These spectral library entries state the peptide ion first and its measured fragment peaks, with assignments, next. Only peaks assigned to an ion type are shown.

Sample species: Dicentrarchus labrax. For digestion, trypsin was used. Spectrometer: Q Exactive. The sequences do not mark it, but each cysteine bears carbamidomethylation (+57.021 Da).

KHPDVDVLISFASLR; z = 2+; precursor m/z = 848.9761
120.081	165	imm F
175.119	115	y1
248.150	64	b2-H2O
266.161	294	b2
312.155	77	int(PDV)
680.372	85	y6
775.917	92	y14-H2O 2+
784.925	109	y14 2+
793.456	61	y7
906.543	91	y8
1005.608	141	y9
1219.701	85	y11
1220.710	97	y11 isotope
1431.785	999	y13
Posterior probability: 99%